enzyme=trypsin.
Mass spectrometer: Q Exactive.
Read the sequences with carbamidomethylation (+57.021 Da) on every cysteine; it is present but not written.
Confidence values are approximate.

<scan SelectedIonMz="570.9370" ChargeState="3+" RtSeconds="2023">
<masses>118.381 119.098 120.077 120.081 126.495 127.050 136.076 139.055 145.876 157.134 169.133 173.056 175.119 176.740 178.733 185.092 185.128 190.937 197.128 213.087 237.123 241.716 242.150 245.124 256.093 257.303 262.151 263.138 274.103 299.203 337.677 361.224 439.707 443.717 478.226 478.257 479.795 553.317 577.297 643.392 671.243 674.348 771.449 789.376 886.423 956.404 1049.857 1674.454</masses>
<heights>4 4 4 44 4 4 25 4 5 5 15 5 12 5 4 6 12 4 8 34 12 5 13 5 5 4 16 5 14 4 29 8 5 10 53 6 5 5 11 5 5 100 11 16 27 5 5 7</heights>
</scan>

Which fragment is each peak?
175.12 y1, 262.15 y2, 478.23 y4, 577.30 y5, 674.35 y6, 337.68 y6++, 789.38 y7, 886.42 y8, 443.72 y8++, 173.06 b2, 274.10 b3, 245.12 y2-NH3, 256.09 b3-H2O, 157.13 int IA-CO, 169.13 int PV-CO, 185.09 int PD-CO, 185.13 int IA, 197.13 int PV, 213.09 int PD, 242.15 int IAG, 120.08 imm(F), 136.08 imm(Y)

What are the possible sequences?
* GDTYIAGFPDPVSESR, probability 99%

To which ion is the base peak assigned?
For m/z 674.348, the assignment is y6: the last 6 residues (PVSESR), charge 1+.